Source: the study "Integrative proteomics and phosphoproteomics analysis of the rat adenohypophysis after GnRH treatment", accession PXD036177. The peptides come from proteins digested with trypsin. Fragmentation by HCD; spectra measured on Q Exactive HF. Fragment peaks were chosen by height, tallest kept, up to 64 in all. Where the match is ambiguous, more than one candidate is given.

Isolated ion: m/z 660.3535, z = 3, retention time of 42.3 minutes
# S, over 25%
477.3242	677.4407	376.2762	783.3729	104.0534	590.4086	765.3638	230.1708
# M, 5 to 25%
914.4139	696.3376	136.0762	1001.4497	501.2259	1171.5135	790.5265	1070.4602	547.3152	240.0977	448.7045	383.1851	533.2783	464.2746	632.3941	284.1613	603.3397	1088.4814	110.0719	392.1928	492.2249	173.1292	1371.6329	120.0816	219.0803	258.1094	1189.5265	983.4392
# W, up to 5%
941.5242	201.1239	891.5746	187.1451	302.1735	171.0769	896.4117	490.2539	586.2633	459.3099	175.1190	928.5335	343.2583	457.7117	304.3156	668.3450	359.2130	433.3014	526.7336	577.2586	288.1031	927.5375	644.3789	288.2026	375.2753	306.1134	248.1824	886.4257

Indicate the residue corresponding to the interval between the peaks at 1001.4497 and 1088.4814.
That is a gap of 87.0317, so it matches serine (S) (residue mass 87.0320).

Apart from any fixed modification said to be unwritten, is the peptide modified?
Yes, a TMT 6/10/11-plex tag on the N-terminus and a TMT 6/10/11-plex tag on K14.

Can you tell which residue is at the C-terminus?
Lysine [K].

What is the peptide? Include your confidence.
[TMT6plex]-DSTYSMSSTLSLTK[TMT6plex] [0.99]

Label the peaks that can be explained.
376.28 [y1 +K[TMT6plex]]; 477.32 [y2 +T]; 590.41 [y3 +L]; 677.44 [y4 +S]; 790.53 [y5 +L]; 891.57 [y6 +T]; 533.28 [b3 +[TMT6plex]-DST]; 696.34 [b4 +Y]; 783.37 [b5 +S]; 914.41 [b6 +M]; 1001.45 [b7 +S]; 1088.48 [b8 +S]; 1189.53 [b9 +T]; 459.31 [y2-H2O]; 765.36 [b5-H2O]; 896.41 [b6-H2O]; 983.44 [b7-H2O]; 1070.46 [b8-H2O]; 1171.51 [b9-H2O]; 1371.63 [b11-H2O]; 668.35 [a4]; 173.13 [int(LS-CO)]; 201.12 [int(LS)]; 219.08 [int(SM)]; 284.16 [int(STL-H2O)]; 288.10 [int(SMS-H2O)]; 302.17 [int(STL)]; 306.11 [int(SMS)]; 104.05 [imm M]; 136.08 [imm Y]; 230.17 [cleaved tag]

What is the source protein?
Ig kappa chain C region, A allele (P01836), residues 62 to 75; number of other genes with the same peptide: 4.

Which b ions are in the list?
b3, b4, b5, b6, b7, b8 and b9.

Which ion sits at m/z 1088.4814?
The signal at m/z 1088.4814 corresponds to b8, namely the first 8 residues (DSTYSMSS), charge 1+.

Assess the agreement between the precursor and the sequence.
theoretical_mz=660.3518; error=+2.6 ppm.